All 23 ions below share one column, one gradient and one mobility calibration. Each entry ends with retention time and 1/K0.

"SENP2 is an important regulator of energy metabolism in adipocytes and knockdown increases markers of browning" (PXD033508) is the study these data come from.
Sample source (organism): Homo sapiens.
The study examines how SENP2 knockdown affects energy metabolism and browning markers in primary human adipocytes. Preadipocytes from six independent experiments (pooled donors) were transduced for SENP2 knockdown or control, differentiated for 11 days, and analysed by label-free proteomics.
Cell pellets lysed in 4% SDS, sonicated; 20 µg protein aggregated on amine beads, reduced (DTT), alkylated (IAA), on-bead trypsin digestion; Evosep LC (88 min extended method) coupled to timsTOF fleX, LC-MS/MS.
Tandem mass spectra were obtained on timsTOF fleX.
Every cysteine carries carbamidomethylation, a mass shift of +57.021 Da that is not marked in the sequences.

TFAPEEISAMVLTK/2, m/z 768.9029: 60.6 min, 1/K0 0.989
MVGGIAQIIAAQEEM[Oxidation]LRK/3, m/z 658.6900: 60.3 min, 1/K0 0.872
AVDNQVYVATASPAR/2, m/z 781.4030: 15.0 min, 1/K0 0.987
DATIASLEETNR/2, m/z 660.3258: 23.1 min, 1/K0 0.914
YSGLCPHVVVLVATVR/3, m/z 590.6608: 46.0 min, 1/K0 0.840
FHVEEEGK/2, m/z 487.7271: 5.3 min, 1/K0 0.810
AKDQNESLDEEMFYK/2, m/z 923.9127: 28.3 min, 1/K0 1.072
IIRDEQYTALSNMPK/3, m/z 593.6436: 25.8 min, 1/K0 0.877
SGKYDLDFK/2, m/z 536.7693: 17.4 min, 1/K0 0.852
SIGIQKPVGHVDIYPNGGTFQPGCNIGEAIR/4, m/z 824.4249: 42.2 min, 1/K0 0.888
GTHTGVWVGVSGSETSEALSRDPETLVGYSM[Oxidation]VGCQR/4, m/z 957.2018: 46.6 min, 1/K0 0.942
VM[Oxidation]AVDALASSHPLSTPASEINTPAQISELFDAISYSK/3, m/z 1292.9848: 78.8 min, 1/K0 1.160
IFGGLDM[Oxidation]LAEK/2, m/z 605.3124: 41.4 min, 1/K0 0.889
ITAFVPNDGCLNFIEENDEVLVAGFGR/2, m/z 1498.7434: 79.2 min, 1/K0 1.394
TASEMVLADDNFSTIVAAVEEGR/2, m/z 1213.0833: 79.5 min, 1/K0 1.264
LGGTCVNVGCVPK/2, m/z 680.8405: 18.5 min, 1/K0 0.931
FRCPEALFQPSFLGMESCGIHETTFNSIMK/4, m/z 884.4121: 67.1 min, 1/K0 0.987
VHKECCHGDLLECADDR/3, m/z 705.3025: 6.9 min, 1/K0 0.857
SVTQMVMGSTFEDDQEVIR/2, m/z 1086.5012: 50.2 min, 1/K0 1.177
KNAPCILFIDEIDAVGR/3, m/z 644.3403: 62.9 min, 1/K0 0.822
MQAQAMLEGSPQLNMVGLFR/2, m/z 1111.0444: 71.3 min, 1/K0 1.220
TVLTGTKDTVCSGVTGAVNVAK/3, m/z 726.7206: 26.7 min, 1/K0 0.987
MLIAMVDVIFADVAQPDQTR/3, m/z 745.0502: 80.3 min, 1/K0 0.971